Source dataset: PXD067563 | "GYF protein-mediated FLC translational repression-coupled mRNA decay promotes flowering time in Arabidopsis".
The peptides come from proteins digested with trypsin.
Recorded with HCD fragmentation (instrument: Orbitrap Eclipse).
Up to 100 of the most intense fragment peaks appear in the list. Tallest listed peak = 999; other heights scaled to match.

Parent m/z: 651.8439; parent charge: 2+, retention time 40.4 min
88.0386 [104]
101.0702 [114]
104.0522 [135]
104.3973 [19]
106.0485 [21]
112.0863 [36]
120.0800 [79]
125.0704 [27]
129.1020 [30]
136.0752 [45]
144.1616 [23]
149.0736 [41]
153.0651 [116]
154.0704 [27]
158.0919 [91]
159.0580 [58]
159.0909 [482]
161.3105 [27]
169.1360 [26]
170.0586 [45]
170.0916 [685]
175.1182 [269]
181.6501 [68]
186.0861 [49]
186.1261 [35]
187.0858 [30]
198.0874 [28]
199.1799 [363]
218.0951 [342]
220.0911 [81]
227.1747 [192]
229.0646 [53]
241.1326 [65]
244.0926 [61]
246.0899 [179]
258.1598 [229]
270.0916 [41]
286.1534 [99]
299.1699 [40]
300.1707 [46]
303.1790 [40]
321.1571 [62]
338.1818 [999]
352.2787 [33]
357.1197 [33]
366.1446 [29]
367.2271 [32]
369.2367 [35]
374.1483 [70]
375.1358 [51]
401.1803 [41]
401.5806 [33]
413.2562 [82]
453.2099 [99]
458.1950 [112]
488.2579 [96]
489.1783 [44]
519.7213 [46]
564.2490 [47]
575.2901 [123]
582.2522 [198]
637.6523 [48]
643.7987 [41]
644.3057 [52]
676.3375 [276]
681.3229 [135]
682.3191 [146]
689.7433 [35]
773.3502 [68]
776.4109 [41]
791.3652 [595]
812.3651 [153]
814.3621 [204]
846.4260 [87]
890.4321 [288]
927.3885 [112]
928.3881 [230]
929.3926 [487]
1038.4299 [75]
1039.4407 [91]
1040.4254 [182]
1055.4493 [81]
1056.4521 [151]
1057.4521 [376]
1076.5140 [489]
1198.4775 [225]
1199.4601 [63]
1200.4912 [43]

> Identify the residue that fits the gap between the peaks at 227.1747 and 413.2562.
Gap: 186.0815 | Match: tryptophan (W) | Residue mass: 186.0793

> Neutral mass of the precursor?
1301.673 Da. Working: subtract the proton mass 1.00728 from the m/z, then multiply by 2.

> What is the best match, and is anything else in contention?
IIWVDTSGQQR (99%)

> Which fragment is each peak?
immonium D = 88.04, immonium Q = 101.07, immonium R-NH3 = 112.09, y(1)-NH3 = 158.09, immonium W = 159.09, y(1) = 175.12, a(2) = 199.18, b(2) = 227.17, y(2)-NH3 = 286.15, y(2) = 303.18, WVD internal = 401.18, b(3) = 413.26, y(4) = 488.26, y(5) = 575.29, y(6) = 676.34, y(7)-H2O = 773.35, y(7) = 791.37, y(8) = 890.43, y(9) = 1076.51
Likely interfering peptide: NMQDMVEDYR [z=2] - b(2) = 246.09, y(2) = 338.18, b(3) = 374.15, y(3) = 453.21, b(4) = 489.18, y(4) = 582.25, y(5) = 681.32, y(6) = 812.37, y(7) = 927.39, y(8) = 1055.45